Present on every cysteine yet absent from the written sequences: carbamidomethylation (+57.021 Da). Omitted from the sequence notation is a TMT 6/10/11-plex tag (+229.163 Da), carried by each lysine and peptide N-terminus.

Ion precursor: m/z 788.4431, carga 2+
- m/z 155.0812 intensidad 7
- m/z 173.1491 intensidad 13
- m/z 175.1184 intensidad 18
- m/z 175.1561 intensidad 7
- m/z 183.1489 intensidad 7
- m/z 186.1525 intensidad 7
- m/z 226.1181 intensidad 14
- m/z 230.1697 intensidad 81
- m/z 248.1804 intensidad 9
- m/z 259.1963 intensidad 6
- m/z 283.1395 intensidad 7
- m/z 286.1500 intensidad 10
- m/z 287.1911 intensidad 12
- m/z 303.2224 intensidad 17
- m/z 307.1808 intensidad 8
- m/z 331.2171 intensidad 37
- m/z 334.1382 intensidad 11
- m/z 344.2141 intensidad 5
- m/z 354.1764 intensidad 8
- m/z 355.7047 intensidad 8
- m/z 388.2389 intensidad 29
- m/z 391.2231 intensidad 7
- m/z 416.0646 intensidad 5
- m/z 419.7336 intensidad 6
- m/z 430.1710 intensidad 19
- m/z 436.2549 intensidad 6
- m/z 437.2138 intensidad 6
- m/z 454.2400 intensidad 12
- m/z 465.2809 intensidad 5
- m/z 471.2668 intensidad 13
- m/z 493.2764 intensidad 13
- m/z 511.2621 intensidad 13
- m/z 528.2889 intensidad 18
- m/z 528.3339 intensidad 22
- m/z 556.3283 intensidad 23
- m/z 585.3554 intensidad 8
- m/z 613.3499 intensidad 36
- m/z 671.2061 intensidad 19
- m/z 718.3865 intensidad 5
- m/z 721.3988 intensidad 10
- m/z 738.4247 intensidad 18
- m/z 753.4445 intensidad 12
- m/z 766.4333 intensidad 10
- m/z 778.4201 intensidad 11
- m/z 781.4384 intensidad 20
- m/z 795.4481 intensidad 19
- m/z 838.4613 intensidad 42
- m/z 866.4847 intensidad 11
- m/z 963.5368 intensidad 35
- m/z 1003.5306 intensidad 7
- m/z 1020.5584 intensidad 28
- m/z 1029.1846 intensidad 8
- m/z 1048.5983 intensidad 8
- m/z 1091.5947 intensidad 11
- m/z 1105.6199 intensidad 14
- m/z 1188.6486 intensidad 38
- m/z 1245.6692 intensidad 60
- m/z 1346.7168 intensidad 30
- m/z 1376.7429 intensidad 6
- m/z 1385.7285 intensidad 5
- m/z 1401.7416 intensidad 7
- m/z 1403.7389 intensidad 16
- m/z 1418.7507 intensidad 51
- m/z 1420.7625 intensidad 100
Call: TGPAGPAGPIGPAGAR 0.99
Mods: only the fixed ones; Molecular formula: C66[13C]4H115N20[15N]O20; Calculated mass: 1574.8732 Da; Bond coverage: 11 of 15; Taxon: Mus musculus; Neutral mass: 1574.872 Da; Order taken from the database: P9-I10, P12-A15
Fragment assignments:
155.08 internal-GP
175.12 y1
226.12 internal-GPA
230.17 whole tag
283.14 internal-GPAG
286.15 y3-NH3
303.22 a1
331.22 b1
388.24 b2
436.25 internal-PAGPI
454.24 y5-NH3
471.27 y5
493.28 internal-PAGPIG
511.26 y6-NH3
528.29 y6
528.33 a4
556.33 b4
585.36 a5
613.35 b5
721.40 y8-NH3
738.42 y8
753.44 a7
778.42 y9-NH3
781.44 b7
795.45 y9
838.46 b8
866.48 y10
963.54 y11
1003.53 y12-NH3
1020.56 y12
1048.60 b10
1091.59 y13
1105.62 b11
1188.65 y14
1245.67 y15

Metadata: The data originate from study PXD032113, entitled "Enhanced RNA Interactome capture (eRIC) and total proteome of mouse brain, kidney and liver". Derived from Mus musculus. Sample conditions: strain: C57BL/6J; genotype: wild type. Proteolysis: trypsin. Acquisition instrument: Orbitrap Fusion Lumos.